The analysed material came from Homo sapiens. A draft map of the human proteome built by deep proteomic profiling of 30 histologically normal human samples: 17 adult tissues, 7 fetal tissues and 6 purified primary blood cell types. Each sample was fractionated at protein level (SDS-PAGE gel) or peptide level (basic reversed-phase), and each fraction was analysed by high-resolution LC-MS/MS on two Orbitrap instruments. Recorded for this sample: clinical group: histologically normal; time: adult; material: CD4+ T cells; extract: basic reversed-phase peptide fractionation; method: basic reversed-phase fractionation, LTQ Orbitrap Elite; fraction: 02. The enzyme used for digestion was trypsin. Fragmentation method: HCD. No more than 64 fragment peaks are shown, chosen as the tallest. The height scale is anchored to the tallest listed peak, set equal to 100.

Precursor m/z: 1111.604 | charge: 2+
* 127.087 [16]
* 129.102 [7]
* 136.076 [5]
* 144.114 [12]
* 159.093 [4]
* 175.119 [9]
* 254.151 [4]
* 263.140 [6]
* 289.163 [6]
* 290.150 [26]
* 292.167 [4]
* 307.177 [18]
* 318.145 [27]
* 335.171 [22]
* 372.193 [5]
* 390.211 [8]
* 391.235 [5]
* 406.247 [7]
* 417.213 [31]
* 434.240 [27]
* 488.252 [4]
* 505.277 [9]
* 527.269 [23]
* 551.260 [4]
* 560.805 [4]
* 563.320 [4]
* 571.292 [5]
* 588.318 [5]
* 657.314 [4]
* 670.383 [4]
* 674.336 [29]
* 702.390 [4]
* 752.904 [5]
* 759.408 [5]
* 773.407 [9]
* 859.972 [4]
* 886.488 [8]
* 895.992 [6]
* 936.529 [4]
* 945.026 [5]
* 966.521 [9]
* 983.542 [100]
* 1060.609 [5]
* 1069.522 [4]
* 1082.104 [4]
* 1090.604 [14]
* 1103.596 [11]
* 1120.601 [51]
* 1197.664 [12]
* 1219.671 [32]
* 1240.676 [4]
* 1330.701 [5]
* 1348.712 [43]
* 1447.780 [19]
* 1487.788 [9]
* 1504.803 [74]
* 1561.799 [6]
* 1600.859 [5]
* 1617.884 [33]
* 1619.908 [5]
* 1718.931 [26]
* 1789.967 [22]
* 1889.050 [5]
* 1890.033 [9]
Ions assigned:
Y immonium	136.076
y1	175.119
int. YV	263.140
y2	289.163
y3	390.211
y4	527.269
y9^2	560.805
y5-NH3	657.314
y5	674.336
y13^2	752.904
y6	773.407
y15^2	859.972
y7	886.488
y17^2	945.026
y8-NH3	966.521
y8	983.542
y9	1120.601
y10	1219.671
y11-H2O	1330.701
y11	1348.712
y12	1447.780
y13-NH3	1487.788
y13	1504.803
y14-NH3	1600.859
y14	1617.884
y15	1718.931
y16	1789.967
y17	1889.050
Peptide matches:
* (+42.01)-KYVATLGVEVHPLVFHTNR (0.99)
Modified residues: acetylation on the N-terminus
Matched intensity: 62%
From protein: GTP-binding nuclear protein Ran (RAN, P62826)
Taxon: Homo sapiens